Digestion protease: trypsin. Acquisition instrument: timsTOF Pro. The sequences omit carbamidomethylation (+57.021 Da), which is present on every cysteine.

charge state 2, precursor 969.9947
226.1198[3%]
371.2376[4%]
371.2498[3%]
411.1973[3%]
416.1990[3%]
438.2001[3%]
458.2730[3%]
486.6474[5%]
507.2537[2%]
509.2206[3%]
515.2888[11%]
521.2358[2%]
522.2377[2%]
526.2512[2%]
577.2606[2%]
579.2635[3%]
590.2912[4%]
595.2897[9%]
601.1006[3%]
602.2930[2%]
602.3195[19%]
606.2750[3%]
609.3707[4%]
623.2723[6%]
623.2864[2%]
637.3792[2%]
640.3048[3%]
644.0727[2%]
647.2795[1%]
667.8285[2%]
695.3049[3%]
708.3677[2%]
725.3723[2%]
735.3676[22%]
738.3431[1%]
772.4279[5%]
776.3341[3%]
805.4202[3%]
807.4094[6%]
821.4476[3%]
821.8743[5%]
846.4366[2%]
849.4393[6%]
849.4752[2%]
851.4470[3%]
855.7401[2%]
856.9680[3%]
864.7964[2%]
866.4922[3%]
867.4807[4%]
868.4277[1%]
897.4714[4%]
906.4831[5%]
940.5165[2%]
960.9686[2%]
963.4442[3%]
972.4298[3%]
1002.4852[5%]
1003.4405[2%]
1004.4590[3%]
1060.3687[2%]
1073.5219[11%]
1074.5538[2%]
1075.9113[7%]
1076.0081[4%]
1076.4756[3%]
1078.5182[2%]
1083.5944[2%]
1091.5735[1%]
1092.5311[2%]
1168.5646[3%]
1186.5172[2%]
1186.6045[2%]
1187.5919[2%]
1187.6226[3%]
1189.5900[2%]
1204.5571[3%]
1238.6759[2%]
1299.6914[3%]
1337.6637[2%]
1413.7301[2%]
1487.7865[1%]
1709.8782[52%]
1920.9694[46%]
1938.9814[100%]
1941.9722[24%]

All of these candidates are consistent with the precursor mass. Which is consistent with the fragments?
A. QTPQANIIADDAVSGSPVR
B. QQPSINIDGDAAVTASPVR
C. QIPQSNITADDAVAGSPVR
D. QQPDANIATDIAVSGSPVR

Candidate A: QTPQANIIADDAVSGSPVR. b and y ions matched in the spectrum: 13 for A, 2 for B, 4 for C and 6 for D.

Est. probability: 99%
Marked peaks: y3 +PVR at 371.2376; y4 +S at 458.2730; y5 +G at 515.2888; y6 +S at 602.3195; y8 +AV at 772.4279; y10 +DD at 1002.4852; y11 +A at 1073.5219; y12 +I at 1186.6045; y13 +I at 1299.6914; y14 +N at 1413.7301; y17 +PQA at 1709.8782; b6 at 640.3048; b13 at 1337.6637; y17-H2O^2 at 846.4366; b4-NH3 at 438.2001; b6-NH3 at 623.2723; b7-H2O at 735.3676; b8-NH3 at 849.4393; p at 1938.9814; internal-PQAN at 411.1973